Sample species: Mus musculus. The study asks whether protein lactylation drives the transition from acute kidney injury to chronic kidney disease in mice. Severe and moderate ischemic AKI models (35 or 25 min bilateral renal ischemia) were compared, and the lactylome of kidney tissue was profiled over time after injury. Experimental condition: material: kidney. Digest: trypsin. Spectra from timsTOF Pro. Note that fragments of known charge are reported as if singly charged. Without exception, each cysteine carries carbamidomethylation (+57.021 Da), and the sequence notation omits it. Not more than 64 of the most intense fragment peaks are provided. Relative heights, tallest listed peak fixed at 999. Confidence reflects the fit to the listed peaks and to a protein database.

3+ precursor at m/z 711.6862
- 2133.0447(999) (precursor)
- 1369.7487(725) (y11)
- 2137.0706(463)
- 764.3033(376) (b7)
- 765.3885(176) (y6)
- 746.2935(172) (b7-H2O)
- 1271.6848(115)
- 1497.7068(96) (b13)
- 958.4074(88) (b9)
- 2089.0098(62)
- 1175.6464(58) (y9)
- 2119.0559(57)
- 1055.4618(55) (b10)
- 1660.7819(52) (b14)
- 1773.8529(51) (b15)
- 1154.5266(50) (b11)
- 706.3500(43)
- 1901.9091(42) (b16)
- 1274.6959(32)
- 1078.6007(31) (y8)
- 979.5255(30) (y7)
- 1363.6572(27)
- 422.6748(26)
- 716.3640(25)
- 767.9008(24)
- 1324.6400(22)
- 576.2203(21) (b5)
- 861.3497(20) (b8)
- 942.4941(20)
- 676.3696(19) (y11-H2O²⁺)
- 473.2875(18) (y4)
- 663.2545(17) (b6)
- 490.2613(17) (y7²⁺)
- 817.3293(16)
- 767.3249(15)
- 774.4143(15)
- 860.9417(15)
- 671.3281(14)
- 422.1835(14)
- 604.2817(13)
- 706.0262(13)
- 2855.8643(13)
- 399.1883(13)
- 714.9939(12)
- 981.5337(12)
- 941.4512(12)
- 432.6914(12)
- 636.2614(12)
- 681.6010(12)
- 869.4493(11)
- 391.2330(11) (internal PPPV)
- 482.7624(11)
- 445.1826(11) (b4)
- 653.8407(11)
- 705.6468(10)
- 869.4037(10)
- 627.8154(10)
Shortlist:
1. SHGYMSTPPPVK(hib)EYLQGR, 0.90
Elemental formula: C95H145N25O29S
Calculated monoisotopic mass: 2132.0361 Da
Error: +0.3 ppm
Source protein: Protein FAM210A (Fam210a, Q8BGY7)
Residues: 219-236
Species: Mus musculus
Observed mass: 2132.037 Da
Residues the ladder does not order: S1-Y4, G17-R18